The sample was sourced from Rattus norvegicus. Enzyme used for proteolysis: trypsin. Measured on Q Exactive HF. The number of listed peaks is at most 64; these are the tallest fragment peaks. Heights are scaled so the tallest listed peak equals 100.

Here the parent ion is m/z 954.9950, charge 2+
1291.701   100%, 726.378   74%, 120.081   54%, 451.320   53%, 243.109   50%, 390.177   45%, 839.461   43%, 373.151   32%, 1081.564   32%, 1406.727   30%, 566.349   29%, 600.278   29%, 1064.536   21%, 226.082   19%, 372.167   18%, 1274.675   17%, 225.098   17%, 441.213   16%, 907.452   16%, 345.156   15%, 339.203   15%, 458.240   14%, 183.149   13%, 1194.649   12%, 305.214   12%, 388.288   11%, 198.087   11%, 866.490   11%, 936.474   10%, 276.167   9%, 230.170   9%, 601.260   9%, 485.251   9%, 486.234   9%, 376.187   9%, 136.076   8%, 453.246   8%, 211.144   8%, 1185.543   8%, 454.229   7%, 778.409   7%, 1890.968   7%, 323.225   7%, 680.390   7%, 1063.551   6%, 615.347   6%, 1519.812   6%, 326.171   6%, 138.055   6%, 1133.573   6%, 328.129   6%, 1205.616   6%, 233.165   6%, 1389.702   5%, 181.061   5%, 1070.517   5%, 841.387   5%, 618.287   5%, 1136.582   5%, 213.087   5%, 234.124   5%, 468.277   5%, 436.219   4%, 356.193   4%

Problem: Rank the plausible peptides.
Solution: QNFIDPLQNLC[Carbamidomethyl]DK[TMTpro] (secure, 99%)

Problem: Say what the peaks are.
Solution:
* 120.081 = imm(F)
* 183.149 = internal-PL-28
* 211.144 = internal-PL
* 213.087 = internal-DP
* 225.098 = b2-18
* 226.082 = b2-17
* 243.109 = b2
* 305.214 = intact tag
* 326.171 = internal-IDP
* 339.203 = internal-PLQ
* 356.193 = internal-LQN
* 372.167 = b3-18
* 373.151 = b3-17
* 376.187 = internal-FID
* 390.177 = b3
* 451.320 = y1
* 453.246 = internal-PLQN
* 454.229 = internal-DPLQ
* 485.251 = b4-18
* 486.234 = b4-17
* 566.349 = y2
* 600.278 = b5-18
* 601.260 = b5-17
* 618.287 = b5
* 726.378 = y3
* 839.461 = y4
* 936.474 = y5-17
* 1063.551 = y6-18
* 1064.536 = y6-17
* 1070.517 = b9
* 1081.564 = y6
* 1194.649 = y7
* 1274.675 = y8-17
* 1291.701 = y8
* 1389.702 = y9-17
* 1406.727 = y9
* 1519.812 = y10

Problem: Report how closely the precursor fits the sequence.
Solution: The expected m/z is 954.9941, making the error +1.0 ppm.